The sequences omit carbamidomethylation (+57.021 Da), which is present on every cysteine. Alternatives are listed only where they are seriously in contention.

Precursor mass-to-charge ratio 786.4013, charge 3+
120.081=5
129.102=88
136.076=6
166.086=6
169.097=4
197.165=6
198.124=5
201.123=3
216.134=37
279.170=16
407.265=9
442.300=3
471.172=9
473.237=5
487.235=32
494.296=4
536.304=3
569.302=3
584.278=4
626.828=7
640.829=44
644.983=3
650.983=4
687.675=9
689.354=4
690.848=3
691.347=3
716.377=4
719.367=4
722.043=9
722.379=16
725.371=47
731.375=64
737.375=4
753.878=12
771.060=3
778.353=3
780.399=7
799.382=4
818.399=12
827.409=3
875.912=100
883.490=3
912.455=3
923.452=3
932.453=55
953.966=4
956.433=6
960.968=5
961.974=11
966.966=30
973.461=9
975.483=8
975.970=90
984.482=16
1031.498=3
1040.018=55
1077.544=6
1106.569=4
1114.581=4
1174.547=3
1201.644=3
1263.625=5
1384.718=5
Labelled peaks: 166.086 -> y1 +F, 279.170 -> y2 +L, 407.265 -> y3 +K, 494.296 -> y4 +S, 1077.544 -> y9, 973.461 -> b8, 487.235 -> b8++, 640.829 -> b11++ +PPL, 689.354 -> b12++ +P, 753.878 -> b13++ +E, 818.399 -> b14++ +E, 875.912 -> b15++ +D, 932.453 -> b16++ +L, 975.970 -> b17++ +S, 1040.018 -> b18++ +K, 956.433 -> b8-NH3, 1263.625 -> b11-NH3, 923.452 -> b16-H2O++, 966.966 -> b17-H2O++, 1031.498 -> b18-NH3++, 780.399 -> parent-H2O+++, 198.124 -> int SK-H2O, 201.123 -> int LS, 216.134 -> int SK, 442.300 -> int LSKL, 471.172 -> int PEED, 120.081 -> F immonium
Assignment: MQRQSRGEPPLPEEDLSKLF
Match probability: 0.99
Mods: none
Calculated monoisotopic mass: 2356.1845 Da
Precursor mass error: -1.0 ppm
Backbone bonds with an ion: 10 of 19
Protein match: Eukaryotic translation initiation factor 3 subunit H (EIF3H, O15372)
Protein positions: 286-305
Taxon: Homo sapiens
Order not shown by the fragments: M1-E8, P9-L11

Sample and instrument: This one is from Homo sapiens. The study asks whether arginines in the RG-rich regions of the human RNA-binding protein PRRC2B are methylated. HA-tagged PRRC2B was immunoprecipitated from transfected HEK 293T cells, digested with chymotrypsin and analysed by LC-MS/MS to map methylated arginines. Conditions of this sample: strain: HEK 293T; extract: chymotrypsin digest. Proteins were proteolysed with chymotrypsin. The instrument in this experiment was Q Exactive; ions were fragmented by HCD.